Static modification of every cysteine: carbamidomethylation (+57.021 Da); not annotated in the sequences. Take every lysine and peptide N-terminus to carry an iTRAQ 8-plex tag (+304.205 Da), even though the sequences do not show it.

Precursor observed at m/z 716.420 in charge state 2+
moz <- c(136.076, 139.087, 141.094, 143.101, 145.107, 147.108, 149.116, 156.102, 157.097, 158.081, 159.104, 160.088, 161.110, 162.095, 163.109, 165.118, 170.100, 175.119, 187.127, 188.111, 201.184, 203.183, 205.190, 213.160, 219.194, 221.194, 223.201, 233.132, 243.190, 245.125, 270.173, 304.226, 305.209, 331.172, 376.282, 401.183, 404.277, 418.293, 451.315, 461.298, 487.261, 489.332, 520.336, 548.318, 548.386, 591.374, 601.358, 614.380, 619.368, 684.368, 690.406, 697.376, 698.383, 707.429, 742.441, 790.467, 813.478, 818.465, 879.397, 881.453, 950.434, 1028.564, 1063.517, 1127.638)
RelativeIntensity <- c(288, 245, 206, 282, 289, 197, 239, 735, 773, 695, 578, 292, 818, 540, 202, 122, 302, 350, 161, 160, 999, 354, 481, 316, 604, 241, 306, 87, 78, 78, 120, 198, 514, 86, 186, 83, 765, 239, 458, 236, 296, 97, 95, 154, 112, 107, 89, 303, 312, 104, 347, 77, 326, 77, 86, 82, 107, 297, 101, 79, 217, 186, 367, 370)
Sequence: VGSAAQYK, secure
Molecular formula: C50[13C]14H106N16[15N]2O18; Backbone bonds with an ion: 6 of 7; Neutral mass: 1430.825 Da; Order not shown by the fragments: S3-A4
Annotated peaks: 136.08 is immonium Y, 305.21 is intact tag, 376.28 is a1, 404.28 is b1, 451.32 is y1, 461.30 is b2, 520.34 is a3, 591.37 is a4, 601.36 is b4-H2O, 614.38 is y2, 619.37 is b4, 690.41 is b5, 742.44 is y3, 790.47 is a6, 813.48 is y4, 818.47 is b6, 1028.56 is y7

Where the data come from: Material from Phaeodactylum tricornutum was analysed. The proteins had been digested by trypsin. MS used: LTQ Orbitrap Velos.